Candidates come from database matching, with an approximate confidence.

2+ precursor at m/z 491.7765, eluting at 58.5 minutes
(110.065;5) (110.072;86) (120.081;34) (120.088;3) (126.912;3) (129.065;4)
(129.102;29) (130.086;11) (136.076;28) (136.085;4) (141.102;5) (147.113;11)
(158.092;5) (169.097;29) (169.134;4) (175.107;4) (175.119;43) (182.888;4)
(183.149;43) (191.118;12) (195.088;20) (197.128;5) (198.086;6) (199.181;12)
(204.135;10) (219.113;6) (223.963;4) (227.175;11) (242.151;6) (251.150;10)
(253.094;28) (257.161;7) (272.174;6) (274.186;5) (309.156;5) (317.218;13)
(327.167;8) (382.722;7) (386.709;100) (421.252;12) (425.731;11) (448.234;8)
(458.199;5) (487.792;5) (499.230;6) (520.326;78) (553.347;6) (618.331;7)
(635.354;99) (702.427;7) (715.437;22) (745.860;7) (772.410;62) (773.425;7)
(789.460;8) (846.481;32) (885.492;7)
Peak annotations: 175.119 [y1], 274.186 [y2], 421.252 [y3], 520.326 [y4], 635.354 [y5], 772.410 [y6], 386.709 [y6^2], 885.492 [y7], 158.092 [y1-17], 257.161 [y2-17], 618.331 [y5-17], 183.149 [a2], 251.150 [int LH], 253.094 [int HD], 499.230 [int HDVF], 110.072 [immonium H], 120.081 [immonium F]
Likeliest peptide: PLHDVFVR
Estimated probability: 0.99
PTMs: none; Calculated monoisotopic mass: 981.5396 Da; Bond coverage: 7 of 7

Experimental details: In terms of species, the sample is from Homo sapiens. The spectra were recorded with HCD fragmentation.